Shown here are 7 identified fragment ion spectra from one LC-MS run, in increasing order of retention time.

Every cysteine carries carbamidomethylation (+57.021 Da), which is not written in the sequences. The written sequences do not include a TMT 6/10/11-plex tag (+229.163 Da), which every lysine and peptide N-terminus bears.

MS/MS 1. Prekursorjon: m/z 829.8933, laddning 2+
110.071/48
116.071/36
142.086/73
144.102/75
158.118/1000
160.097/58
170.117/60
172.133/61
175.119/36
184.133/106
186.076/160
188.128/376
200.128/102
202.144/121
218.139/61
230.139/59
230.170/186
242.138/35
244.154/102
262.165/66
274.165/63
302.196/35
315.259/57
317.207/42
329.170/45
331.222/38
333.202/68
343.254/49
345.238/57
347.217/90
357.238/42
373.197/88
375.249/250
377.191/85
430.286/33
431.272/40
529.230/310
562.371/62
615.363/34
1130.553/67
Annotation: 175.119 y1 +R, 529.230 y4 +HGC, 343.254 b1 +L, 430.286 b2 +S, 615.363 b4 +QG, 1130.553 b9, 315.259 a1, 110.071 Imm-H, 230.170 whole tag
Proposed peptide: LSQGAAEEDHGCR
How sure: high
Bond coverage: 5 of 12
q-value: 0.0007
Residues the ladder does not order: Q3-G4, A5-D9, H10-C12

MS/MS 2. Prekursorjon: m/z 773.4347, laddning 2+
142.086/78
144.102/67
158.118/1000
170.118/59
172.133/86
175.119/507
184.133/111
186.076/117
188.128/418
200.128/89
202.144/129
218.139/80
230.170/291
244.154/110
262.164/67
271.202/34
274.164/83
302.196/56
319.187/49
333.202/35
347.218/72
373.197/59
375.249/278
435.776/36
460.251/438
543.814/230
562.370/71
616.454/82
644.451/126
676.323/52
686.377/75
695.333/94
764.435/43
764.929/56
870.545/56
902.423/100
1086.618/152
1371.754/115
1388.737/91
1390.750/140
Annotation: 175.119 y1 +R, 460.251 y4 +AVD, 676.323 y6 +TD, 902.423 y8 +PE, 644.451 b2 +GK, 870.545 b4 +PE, 1086.618 b6 +TD, 543.814 b6 2+, 1371.754 b9 +AVD, 686.377 b9 2+, 616.454 a2, 764.435 parent-H2O 2+, 764.929 parent-NH3 2+, 230.170 whole tag
Proposed peptide: GKPETDAVDR
How sure: high
Bond coverage: 4 of 9
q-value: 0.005
Residues the ladder does not order: G1-K2, P3-E4, T5-D6, A7-D9

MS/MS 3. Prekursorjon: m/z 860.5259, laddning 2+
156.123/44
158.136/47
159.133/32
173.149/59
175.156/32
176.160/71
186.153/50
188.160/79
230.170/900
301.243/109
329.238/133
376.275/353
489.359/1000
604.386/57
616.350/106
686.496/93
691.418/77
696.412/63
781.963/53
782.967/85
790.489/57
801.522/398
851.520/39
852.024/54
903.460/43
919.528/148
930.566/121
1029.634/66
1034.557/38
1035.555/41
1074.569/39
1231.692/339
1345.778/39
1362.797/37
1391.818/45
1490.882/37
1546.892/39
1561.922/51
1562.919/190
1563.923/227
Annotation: 376.275 y1 +K, 489.359 y2 +L, 604.386 y3 +D, 691.418 y4 +S, 790.489 y5 +V, 919.528 y6 +E, 1034.557 y7 +D, 1391.818 y8 +K, 696.412 y8 2+, 329.238 b1 +V, 686.496 b2 +K, 801.522 b3 +D, 930.566 b4 +E, 1029.634 b5 +V, 1231.692 b7 +SD, 616.350 b7 2+, 301.243 a1, 851.520 parent-H2O 2+, 230.170 whole tag, 852.024 parent-H2O 2+ isotope, 1035.555 y7 isotope
Proposed peptide: VKDEVSDLK
How sure: very high
Bond coverage: 8 of 8
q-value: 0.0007
Residues the ladder does not order: none

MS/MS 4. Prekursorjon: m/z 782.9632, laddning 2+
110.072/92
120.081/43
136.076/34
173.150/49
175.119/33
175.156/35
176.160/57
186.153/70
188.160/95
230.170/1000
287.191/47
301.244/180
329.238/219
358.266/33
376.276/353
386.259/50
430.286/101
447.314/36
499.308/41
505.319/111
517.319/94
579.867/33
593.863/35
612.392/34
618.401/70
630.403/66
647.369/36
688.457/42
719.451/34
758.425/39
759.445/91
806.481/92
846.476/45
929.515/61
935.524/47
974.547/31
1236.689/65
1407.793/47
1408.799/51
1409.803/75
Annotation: 376.276 y1 +K, 505.319 y2 +E, 618.401 y3 +L, 719.451 y4 +T, 806.481 y5 +S, 935.524 y6 +E, 1236.689 y9 +TSL, 329.238 b1 +V, 430.286 b2 +T, 517.319 b3 +S, 630.403 b4 +L, 759.445 b5 +E, 846.476 b6 +S, 358.266 y1-H2O, 499.308 b3-H2O, 612.392 b4-H2O, 929.515 b7-H2O, 301.244 a1, 230.170 whole tag
Proposed peptide: VTSLESTLEK
How sure: very high
Bond coverage: 9 of 9
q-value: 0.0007
Residues the ladder does not order: none

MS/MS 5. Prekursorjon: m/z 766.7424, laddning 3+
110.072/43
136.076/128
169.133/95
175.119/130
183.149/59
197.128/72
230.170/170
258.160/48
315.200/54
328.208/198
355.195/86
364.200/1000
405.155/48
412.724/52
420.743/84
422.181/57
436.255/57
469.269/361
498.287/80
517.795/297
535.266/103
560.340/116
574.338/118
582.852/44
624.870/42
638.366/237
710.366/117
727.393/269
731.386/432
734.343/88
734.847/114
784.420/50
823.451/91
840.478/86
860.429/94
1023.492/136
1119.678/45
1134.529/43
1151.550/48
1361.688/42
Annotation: 175.119 y1 +R, 422.181 y3 +CS, 535.266 y4 +L, 731.386 y6 +PV, 860.429 y7 +E, 1023.492 y8 +Y, 1151.550 y9 +Q, 1361.688 y11 +PI, 258.160 b2 2+ +ER, 727.393 b4 +PD, 364.200 b4 2+, 840.478 b5 +L, 420.743 b5 2+, 469.269 b6 2+ +P, 517.795 b7 2+ +P, 574.338 b8 2+ +I, 638.366 b9 2+ +Q, 784.420 b11 2+ +YE, 405.155 y3-NH3, 1134.529 y9-NH3, 498.287 b2-NH3, 710.366 b4-NH3, 355.195 b4-H2O 2+, 823.451 b5-NH3, 169.133 int. PV-CO, 197.128 int. PV, 436.255 int. PPIQ, 136.076 Imm-Y, 230.170 whole tag
Proposed peptide: ERPDLPPIQYEPVLCSR
How sure: very high
Bond coverage: 12 of 16
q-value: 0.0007
Residues the ladder does not order: E1-R2, P3-D4, P12-V13, C15-S16

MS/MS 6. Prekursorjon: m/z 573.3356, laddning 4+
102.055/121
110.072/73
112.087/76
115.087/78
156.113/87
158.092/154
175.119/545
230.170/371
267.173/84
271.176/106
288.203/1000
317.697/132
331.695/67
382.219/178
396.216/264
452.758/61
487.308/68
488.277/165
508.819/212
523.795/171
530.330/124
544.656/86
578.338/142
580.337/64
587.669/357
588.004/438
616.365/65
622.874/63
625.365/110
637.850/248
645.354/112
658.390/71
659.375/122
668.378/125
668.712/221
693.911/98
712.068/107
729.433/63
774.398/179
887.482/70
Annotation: 175.119 y1 +R, 288.203 y2 +I, 530.330 y4 +IE, 659.375 y5 +E, 508.819 y6 2+ +K, 622.874 y8 2+ +LD, 658.390 y9 2+ +A, 693.911 y10 2+ +A, 267.173 b2 2+ +FR, 331.695 b3 2+ +E, 396.216 b4 2+ +E, 452.758 b5 2+ +L, 488.277 b6 2+ +A, 523.795 b7 2+ +A, 580.337 b8 2+ +L, 637.850 b9 2+ +D, 544.656 b10 3+ +K, 587.669 b11 3+ +E, 625.365 b12 3+ +I, 668.378 b13 3+ +E, 158.092 y1-NH3, 271.176 y2-NH3, 645.354 b3-NH3, 774.398 b4-NH3, 887.482 b5-NH3, 487.308 int. KE, 729.433 int. KEIE, 102.055 Imm-E, 112.087 Imm-R-NH3, 230.170 whole tag, 588.004 b11 3+ isotope, 668.712 b13 3+ isotope
Proposed peptide: FREELAALDKEIEIR
How sure: very high
Bond coverage: 13 of 14
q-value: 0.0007
Residues the ladder does not order: F1-R2

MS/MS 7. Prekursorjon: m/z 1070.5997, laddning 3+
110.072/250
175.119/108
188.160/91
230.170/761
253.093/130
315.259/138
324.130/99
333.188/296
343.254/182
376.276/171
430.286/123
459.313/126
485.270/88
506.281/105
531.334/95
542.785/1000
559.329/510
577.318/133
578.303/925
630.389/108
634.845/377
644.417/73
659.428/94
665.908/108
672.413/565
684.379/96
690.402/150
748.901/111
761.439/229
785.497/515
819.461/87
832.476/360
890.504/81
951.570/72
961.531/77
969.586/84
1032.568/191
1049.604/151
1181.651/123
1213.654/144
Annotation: 175.119 y1 +R, 333.188 y3 +AS, 1213.654 y11, 343.254 b1 +I, 430.286 b2 +S, 559.329 b3 +E, 672.413 b4 +L, 785.497 b5 +L, 969.586 b7 +PS, 951.570 b7-H2O, 315.259 a1, 531.334 a3, 644.417 a4, 230.170 whole tag
Proposed peptide: ISELLPSLPPESM[Oxidation]KPLLNSQLDASR
How sure: high
Bond coverage: 9 of 24
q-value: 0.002
Residues the ladder does not order: P6-S7, L8-K14, P15-D22, A23-S24
Likely co-fragmented peptide: FEALAAHDALVELSGAM[Oxidation]NTAACSLM[Oxidation]K (3+), giving 376.276 y1, 506.281 b2, 577.318 b3, 690.402 b4, 761.439 b5, 832.476 b6

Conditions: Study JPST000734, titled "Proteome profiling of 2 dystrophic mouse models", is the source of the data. Species: Mus musculus. Recorded for this sample: strain: C57BL/6 background; material: tibialis anterior muscle; health: mixed: healthy and Duchenne muscular dystrophy models; multiplexed genotypes: wild type, mdx, mdx52 (3 mice each); fraction: IEF fraction 55. The proteins underwent trypsin digestion. Instrument and fragmentation method: Q Exactive, HCD.